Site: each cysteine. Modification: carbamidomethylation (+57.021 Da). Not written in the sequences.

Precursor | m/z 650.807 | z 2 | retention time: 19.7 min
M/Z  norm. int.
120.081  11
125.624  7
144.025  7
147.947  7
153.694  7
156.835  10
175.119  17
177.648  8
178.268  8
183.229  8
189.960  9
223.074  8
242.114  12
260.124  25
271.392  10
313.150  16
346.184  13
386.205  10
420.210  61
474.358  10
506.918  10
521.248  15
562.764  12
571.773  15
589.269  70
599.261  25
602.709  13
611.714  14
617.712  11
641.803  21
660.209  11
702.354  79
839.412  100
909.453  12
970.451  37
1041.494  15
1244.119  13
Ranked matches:
* TGTAMHINENGR (99%)
Molecular formula: C51H85N19O19S
Calculated mass: 1299.5990 Da
Intensity explained: 72%
Bond coverage: 8 of 11
Taxon: Flavobacterium johnsoniae
Measured neutral mass: 1299.599 Da
Assignments: y7 (839.412), y6 (702.354), y5 (589.269), y7(2+) (420.210), y8 (970.451), b3 (260.124), b6 (599.261), p-H2O(2+) (641.803), y1 (175.119), b4-H2O (313.150), y10(2+) (571.773), y9 (1041.494), y9(2+) (521.248), y3 (346.184), y10-H2O(2+) (562.764), b3-H2O (242.114)

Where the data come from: Sample organism: Flavobacterium johnsoniae UW101. Sample details: strain: UW101; extract: SDS-PAGE gel bands, trypsin digest. Proteolytic enzyme: trypsin. The peptides were measured on Orbitrap Fusion Lumos.